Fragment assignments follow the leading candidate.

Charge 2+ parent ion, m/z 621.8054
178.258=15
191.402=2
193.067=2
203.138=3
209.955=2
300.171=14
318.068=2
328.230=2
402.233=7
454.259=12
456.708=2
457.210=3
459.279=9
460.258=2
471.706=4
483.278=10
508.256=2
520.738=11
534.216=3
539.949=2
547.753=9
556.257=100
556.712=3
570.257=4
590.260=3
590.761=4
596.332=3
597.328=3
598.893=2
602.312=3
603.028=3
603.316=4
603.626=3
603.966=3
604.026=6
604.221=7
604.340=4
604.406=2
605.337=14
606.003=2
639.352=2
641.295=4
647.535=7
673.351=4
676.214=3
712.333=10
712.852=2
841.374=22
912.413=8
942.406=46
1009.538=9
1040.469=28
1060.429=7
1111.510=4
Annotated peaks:
  203.138 y2
  402.233 y4
  602.312 y6
  673.351 y7
  570.257 b5
  641.295 b6
  712.333 b7
  841.374 b8
  912.413 b9
  1040.469 b10
  1111.510 b11
Peptide candidates:
#1 M[+15.9949]PPDIAAEAQAL | 99%
Mods: oxidation on M1 | Elemental formula: C53H87N13O19S

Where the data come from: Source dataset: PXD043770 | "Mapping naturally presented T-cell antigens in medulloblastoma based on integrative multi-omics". Organism: Homo sapiens. Conditions of this sample: material: brain tumor tissue; clinical group: medulloblastoma; extract: HLA class I immunoprecipitation (W6/32). Prep note: protease digestion skipped. Recorded with CID fragmentation (instrument: Orbitrap Fusion Lumos).